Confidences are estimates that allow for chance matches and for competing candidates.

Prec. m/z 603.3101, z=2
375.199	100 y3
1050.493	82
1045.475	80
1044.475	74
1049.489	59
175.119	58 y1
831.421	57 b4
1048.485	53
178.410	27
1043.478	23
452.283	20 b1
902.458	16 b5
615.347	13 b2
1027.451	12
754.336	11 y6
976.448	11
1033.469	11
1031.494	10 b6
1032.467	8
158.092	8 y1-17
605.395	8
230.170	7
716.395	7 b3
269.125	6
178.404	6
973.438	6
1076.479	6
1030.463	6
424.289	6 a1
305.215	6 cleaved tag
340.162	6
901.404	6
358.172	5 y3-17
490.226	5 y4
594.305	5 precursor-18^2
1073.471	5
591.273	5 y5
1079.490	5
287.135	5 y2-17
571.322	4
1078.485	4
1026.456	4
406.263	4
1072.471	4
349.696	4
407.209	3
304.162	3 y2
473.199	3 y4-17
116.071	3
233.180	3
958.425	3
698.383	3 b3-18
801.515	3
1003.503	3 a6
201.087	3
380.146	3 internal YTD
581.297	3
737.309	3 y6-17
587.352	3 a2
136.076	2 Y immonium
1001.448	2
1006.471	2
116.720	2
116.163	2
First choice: [TMTpro]-FYTDAER
Estimated probability: 99%
Modified residues: a TMTpro tag on the N-terminus | Matched intensity: 39% | From protein: Heat shock 70 kDa protein 4 (HSPA4, P34932) | Protein's organism: Homo sapiens

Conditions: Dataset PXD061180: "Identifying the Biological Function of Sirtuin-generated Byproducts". The sample was sourced from Homo sapiens. Digested with trypsin. These are HCD spectra acquired on Orbitrap Fusion Lumos.